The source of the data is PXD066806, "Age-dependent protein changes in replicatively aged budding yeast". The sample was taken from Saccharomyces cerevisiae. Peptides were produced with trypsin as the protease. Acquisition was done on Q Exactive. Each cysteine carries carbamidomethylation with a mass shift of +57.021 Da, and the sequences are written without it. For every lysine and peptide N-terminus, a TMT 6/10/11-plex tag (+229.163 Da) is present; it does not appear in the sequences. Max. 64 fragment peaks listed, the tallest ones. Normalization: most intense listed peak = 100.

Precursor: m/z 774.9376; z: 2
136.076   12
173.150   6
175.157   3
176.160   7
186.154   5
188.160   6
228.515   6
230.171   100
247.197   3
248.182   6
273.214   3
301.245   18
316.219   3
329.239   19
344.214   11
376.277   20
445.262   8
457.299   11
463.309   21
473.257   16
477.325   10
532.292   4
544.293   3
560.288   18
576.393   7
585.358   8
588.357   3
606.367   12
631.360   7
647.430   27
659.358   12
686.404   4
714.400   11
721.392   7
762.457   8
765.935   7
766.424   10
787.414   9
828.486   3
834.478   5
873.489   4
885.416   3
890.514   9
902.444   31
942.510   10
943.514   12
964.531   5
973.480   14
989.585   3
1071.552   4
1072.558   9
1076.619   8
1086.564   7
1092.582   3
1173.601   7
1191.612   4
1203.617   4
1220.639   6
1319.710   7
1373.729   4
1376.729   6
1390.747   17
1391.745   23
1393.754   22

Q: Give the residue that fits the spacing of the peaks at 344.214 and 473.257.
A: Delta = 129.043; match: glutamate (E) (residue mass 129.043).

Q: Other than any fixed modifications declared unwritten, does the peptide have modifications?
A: No, there is none to report.

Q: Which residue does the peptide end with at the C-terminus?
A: That is lysine (K).

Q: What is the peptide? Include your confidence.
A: {"NESVQDAISK": "confident, 99%"}

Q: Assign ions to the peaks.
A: 376.28 (y1), 463.31 (y2), 576.39 (y3), 647.43 (y4), 762.46 (y5), 890.51 (y6), 989.59 (y7), 1076.62 (y8), 344.21 (b1), 473.26 (b2), 560.29 (b3), 659.36 (b4), 787.41 (b5), 902.44 (b6), 973.48 (b7), 1086.56 (b8), 1173.60 (b9), 873.49 (y6-NH3), 885.42 (b6-NH3), 316.22 (a1), 445.26 (a2), 532.29 (a3), 631.36 (a4), 765.94 (precursor-H2O²⁺), 766.42 (precursor-NH3²⁺), 230.17 (whole tag)

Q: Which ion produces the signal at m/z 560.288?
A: m/z: 560.288 | Ion: b3 | Description: the first 3 residues (NES), charge 1+

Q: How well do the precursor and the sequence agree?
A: That is an error of +2.9 ppm, since the calculated m/z is 774.9353.